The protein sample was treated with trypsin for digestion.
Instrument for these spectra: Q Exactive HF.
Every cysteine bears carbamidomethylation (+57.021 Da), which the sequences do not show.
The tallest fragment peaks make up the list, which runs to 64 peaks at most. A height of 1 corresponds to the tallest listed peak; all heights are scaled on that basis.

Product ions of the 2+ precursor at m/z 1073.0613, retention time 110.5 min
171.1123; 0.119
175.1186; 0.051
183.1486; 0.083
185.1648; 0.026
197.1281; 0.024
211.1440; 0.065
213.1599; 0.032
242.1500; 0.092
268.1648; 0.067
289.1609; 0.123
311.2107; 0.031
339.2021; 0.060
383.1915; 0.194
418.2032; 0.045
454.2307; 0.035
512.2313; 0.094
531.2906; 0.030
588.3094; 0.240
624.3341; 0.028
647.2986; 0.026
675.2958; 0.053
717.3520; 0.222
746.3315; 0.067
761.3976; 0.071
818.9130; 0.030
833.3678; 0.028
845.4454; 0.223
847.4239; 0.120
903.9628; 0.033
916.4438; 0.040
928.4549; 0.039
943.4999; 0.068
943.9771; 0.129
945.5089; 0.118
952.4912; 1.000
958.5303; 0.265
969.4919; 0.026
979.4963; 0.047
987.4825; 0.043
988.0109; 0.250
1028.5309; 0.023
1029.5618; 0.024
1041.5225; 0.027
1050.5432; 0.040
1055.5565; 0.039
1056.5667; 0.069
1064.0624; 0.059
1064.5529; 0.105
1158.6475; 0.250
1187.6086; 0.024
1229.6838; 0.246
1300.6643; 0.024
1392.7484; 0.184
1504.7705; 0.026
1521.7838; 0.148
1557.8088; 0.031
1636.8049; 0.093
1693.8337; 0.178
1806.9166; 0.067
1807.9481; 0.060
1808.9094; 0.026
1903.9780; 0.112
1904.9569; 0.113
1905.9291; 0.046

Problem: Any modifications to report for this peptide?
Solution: None to report.

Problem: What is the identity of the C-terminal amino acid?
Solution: R, arginine.

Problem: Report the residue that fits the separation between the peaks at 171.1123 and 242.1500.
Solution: The observed gap, 71.0377, agrees with the residue mass of alanine (A), 71.0371.

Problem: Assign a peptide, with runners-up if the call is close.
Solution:
1. GLAPLGDEYASILKEGLENR (prob. 99%)

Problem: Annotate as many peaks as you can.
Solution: 171.1123 b2 | 175.1186 y1 | 183.1486 int PL-CO | 211.1440 int PL | 242.1500 b3 | 268.1648 int PLG | 289.1609 y2 | 339.2021 b4 | 383.1915 int PLGD | 418.2032 y3 | 512.2313 int PLGDE | 531.2906 y4 | 588.3094 y5 | 624.3341 b7 | 675.2958 int PLGDEY | 717.3520 y6 | 761.3976 y13^2+ | 818.9130 y14^2+ | 845.4454 y7 | 847.4239 y15^2+ | 903.9628 y16^2+ | 916.4438 b9 | 943.9771 y17-NH3^2+ | 952.4912 y17^2+ | 958.5303 y8 | 979.4963 y18-NH3^2+ | 987.4825 b10 | 988.0109 y18^2+ | 1064.0624 prec-H2O^2+ | 1064.5529 prec-NH3^2+ | 1158.6475 y10 | 1229.6838 y11 | 1300.6643 b13 | 1392.7484 y12 | 1504.7705 y13-NH3 | 1521.7838 y13 | 1557.8088 b15 | 1636.8049 y14 | 1693.8337 y15 | 1806.9166 y16 | 1903.9780 y17

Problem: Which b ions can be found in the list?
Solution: b2, b3, b4, b7, b9, b10, b13 and b15.